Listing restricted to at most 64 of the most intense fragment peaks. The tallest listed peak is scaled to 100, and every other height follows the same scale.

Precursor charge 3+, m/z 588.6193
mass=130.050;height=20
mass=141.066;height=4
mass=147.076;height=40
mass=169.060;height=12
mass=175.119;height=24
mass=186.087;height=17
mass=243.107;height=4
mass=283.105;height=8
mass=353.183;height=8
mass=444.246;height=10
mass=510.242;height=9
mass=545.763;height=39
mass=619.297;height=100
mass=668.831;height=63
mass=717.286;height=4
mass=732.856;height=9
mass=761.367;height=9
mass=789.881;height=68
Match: ANGGQVFAAQDSATRDR
Est. probability: 99%
Modified residues: none | Molecular formula: C71H114N26O27 | Monoisotopic mass: 1762.8347 Da | Error: +0.8 ppm | Taxon: Pseudomonas putida | Measured neutral mass: 1762.836 Da | Order taken from the database: A1-N2, A9-D11, S12-D16
Interpreted peaks:
619.297 → y11(2+)
789.881 → y15(2+)
668.831 → y12(2+)
545.763 → y10(2+)
175.119 → y1
186.087 → b2
169.060 → b2-NH3
761.367 → y14(2+)
732.856 → y13(2+)
510.242 → y9(2+)
353.183 → y6(2+)
283.105 → b4-NH3
243.107 → b3

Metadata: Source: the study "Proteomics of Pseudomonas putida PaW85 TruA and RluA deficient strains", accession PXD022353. The sample was obtained from Pseudomonas putida KT2440. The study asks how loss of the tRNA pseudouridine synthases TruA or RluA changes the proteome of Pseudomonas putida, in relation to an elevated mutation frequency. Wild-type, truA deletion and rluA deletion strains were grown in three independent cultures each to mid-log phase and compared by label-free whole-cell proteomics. The sample: strain: PaW85 (KT2440 isogenic); material: whole cells; genotype: truA deletion; medium: M9 glucose + casamino acids; time: mid-log phase. Proteolysis was carried out with trypsin. Instrument = LTQ Orbitrap XL.